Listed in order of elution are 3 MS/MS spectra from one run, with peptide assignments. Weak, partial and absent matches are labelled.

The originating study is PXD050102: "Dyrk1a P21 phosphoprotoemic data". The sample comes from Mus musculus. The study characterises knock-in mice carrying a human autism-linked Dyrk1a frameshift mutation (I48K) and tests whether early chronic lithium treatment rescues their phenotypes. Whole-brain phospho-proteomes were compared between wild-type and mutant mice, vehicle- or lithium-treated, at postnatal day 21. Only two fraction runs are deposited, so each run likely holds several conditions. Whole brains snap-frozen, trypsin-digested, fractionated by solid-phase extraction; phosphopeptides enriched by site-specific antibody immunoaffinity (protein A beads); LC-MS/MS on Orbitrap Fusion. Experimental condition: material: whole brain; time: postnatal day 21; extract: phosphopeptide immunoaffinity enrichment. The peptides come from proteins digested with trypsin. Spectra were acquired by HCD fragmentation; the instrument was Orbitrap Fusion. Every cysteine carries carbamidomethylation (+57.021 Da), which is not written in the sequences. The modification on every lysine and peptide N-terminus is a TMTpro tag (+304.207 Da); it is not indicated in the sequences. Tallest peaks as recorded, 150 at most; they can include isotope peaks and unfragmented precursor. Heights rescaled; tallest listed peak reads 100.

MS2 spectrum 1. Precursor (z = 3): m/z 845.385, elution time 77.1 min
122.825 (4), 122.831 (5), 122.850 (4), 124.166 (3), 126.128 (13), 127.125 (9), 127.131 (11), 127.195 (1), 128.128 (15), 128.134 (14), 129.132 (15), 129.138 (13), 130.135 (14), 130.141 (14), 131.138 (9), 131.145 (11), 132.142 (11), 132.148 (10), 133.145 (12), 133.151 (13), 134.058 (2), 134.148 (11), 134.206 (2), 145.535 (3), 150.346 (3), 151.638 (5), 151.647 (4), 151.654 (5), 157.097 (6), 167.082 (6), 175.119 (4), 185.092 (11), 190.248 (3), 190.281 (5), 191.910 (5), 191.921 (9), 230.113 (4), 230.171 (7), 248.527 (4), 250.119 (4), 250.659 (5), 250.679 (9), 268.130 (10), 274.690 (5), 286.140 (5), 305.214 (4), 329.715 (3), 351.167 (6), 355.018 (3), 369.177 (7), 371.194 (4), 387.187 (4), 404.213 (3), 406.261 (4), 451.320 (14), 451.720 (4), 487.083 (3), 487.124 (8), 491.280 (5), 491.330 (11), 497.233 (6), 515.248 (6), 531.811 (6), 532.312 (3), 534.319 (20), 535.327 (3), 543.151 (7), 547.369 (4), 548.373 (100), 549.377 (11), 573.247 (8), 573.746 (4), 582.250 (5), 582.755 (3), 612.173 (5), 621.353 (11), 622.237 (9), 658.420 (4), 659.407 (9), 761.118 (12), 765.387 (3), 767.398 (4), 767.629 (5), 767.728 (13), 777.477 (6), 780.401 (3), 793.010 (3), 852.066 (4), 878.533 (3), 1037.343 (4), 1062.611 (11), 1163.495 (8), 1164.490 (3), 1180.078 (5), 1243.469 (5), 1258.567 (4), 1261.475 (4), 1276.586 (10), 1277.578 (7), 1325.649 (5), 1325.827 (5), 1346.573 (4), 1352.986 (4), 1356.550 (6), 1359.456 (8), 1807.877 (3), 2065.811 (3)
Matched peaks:
- 451.320: y1+ +K
- 548.373: y2+ +P
- 274.690: y2++
- 777.477: y4+ +TQ
- 878.533: y5+ +T
- 1062.611: y7+ +PS
- 531.811: y7++
- 406.261: b1+ +T
- 534.319: b2+ +Q
- 621.353: b3+ +S
- 1359.456: b8+
- 658.420: y3-H2O+
- 659.407: y3-NH3+
- 1261.475: b8-H3PO4+
- 2065.811: b15-H2O+
- 268.130: int(PST-H2O)
- 286.140: int(PST)
- 387.187: int(PSTT)
- 515.248: int(PSTTQ)
- 305.214: tag ion
- 126.128: tag reporter
- 127.125: tag reporter
- 127.131: tag reporter
- 128.128: tag reporter
- 128.134: tag reporter
- 129.132: tag reporter
- 129.138: tag reporter
- 130.135: tag reporter
- 130.141: tag reporter
- 131.138: tag reporter
- 131.145: tag reporter
- 132.142: tag reporter
- 132.148: tag reporter
- 133.145: tag reporter
- 133.151: tag reporter
- 134.148: tag reporter
- 532.312: y7++ M+1
- 535.327: b2+ M+1
- 549.377: y2+ M+1
Peptide: TQSS(+79.97)S(+79.97)CEDLPSTTQPK
Confidence in the match: 0.90
Formula: C86[13C]14H168N22[15N]4O43P2S
Monoisotopic mass: 2533.1306 Da

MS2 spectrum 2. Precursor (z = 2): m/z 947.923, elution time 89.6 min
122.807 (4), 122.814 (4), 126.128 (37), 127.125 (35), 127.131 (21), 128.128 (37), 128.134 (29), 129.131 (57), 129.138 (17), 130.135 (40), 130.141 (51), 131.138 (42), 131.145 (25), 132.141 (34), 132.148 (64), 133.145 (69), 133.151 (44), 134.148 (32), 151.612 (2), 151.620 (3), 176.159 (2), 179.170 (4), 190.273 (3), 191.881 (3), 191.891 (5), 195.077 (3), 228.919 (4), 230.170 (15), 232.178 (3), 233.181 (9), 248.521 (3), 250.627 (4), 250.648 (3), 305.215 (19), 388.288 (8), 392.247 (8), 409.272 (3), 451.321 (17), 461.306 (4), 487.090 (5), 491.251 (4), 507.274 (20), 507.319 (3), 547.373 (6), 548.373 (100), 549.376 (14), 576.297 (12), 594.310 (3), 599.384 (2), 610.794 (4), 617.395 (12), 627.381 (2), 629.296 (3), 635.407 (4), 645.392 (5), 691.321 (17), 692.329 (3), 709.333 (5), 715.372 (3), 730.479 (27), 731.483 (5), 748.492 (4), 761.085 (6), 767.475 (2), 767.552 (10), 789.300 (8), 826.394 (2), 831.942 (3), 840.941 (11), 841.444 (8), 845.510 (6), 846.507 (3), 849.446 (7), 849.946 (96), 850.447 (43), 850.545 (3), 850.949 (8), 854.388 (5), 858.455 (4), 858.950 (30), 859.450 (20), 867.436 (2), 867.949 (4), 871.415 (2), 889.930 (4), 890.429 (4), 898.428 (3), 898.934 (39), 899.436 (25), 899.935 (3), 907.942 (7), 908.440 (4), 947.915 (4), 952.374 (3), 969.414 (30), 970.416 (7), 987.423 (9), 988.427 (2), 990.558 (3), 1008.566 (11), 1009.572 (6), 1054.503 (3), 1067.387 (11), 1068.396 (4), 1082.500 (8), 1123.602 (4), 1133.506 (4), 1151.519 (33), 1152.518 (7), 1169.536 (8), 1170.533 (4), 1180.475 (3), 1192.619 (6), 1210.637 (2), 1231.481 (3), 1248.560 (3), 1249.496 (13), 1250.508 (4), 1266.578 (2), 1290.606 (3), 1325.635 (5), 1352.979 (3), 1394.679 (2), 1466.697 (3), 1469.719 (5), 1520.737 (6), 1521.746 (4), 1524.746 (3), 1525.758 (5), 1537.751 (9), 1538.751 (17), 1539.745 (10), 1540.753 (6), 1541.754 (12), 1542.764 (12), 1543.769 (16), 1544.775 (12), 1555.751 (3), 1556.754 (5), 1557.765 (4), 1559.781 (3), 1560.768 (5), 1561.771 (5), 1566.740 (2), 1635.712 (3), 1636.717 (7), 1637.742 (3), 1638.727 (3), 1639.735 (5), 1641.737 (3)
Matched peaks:
- 451.321: y1+ +K
- 548.373: y2+ +P
- 715.372: y3+ +S(+79.97)
- 392.247: b1+ +S
- 507.274: b2+ +D
- 789.300: b4+ +S(+79.97)D
- 1067.387: b6+ +YD
- 1180.475: b7+ +L
- 617.395: y3-H3PO4+
- 730.479: y4-H3PO4+
- 845.510: y5-H3PO4+
- 1008.566: y6-H3PO4+
- 1123.602: y7-H3PO4+
- 1290.606: y8-H3PO4+
- 576.297: b3-H3PO4+
- 691.321: b4-H3PO4+
- 854.388: b5-H3PO4+
- 969.414: b6-H3PO4+
- 1082.500: b7-H3PO4+
- 1249.496: b8-H3PO4+
- 898.934: p-H3PO4++
- 305.215: tag ion
- 126.128: tag reporter
- 127.125: tag reporter
- 127.131: tag reporter
- 128.128: tag reporter
- 128.134: tag reporter
- 129.131: tag reporter
- 129.138: tag reporter
- 130.135: tag reporter
- 130.141: tag reporter
- 131.138: tag reporter
- 131.145: tag reporter
- 132.141: tag reporter
- 132.148: tag reporter
- 133.145: tag reporter
- 133.151: tag reporter
- 134.148: tag reporter
- 549.376: y2+ M+1
- 692.329: b4-H3PO4+ M+1
- 731.483: y4-H3PO4+ M+1
- 846.507: y5-H3PO4+ M+1
- 899.436: p-H3PO4++ M+1
- 899.935: p-H3PO4++ M+2
- 970.416: b6-H3PO4+ M+1
- 1009.572: y6-H3PO4+ M+1
- 1068.396: b6+ M+1
- 1250.508: b8-H3PO4+ M+1
Peptide: SDS(+79.97)DYDLS(+79.97)PK
Confidence in the match: 0.99
Formula: C63[13C]14H123N13[15N]4O33P2
Monoisotopic mass: 1893.8296 Da

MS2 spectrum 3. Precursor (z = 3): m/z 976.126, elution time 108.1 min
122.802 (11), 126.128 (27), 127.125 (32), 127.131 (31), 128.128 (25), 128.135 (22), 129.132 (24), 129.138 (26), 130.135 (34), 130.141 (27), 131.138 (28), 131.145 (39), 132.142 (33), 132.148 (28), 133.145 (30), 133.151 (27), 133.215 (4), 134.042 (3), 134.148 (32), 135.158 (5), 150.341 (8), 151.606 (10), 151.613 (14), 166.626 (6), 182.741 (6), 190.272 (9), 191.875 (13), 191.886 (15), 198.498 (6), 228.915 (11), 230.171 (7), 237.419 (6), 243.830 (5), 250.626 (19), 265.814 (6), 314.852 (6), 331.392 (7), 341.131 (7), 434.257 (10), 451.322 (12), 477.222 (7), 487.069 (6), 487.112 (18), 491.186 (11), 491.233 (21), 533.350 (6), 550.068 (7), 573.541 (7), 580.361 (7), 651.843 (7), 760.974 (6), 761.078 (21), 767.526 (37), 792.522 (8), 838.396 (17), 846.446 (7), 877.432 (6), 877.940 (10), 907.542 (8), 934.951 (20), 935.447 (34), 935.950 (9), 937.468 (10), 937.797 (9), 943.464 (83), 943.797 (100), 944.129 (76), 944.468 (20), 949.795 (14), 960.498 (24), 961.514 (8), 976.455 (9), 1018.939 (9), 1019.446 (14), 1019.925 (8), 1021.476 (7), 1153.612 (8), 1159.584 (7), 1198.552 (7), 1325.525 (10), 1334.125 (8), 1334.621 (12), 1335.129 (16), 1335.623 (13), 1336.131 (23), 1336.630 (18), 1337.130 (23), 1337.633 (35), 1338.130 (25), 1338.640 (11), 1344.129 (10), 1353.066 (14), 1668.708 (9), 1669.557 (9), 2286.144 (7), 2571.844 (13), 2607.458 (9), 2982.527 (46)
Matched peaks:
- 451.322: y1+ +K
- 580.361: y2+ +E
- 792.522: y4+ +VL
- 907.542: y5+ +D
- 1153.612: y7+ +MD
- 877.432: y12++
- 934.951: y13++ +D
- 434.257: b1+ +E
- 943.464: b6+
- 960.498: b7-H3PO4+
- 651.843: b10-H3PO4++
- 838.396: b13-H3PO4++
- 1018.939: b16-H3PO4++
- 126.128: tag reporter
- 127.125: tag reporter
- 127.131: tag reporter
- 128.128: tag reporter
- 128.135: tag reporter
- 129.132: tag reporter
- 129.138: tag reporter
- 130.135: tag reporter
- 130.141: tag reporter
- 131.138: tag reporter
- 131.145: tag reporter
- 132.142: tag reporter
- 132.148: tag reporter
- 133.145: tag reporter
- 133.151: tag reporter
- 134.148: tag reporter
- 135.158: tag reporter
- 877.940: y12++ M+1
- 935.447: y13++ M+1
- 935.950: y13++ M+2
- 944.468: b6+ M+1
- 1019.446: b16-H3PO4++ M+1
Peptide: ES(+79.97)VVSGDDRAEEDMDDVLEK
Confidence in the match: 0.50
Other candidates: ESVVS(+79.97)GDDRAEEDMDDVLEK (confidence 0.45)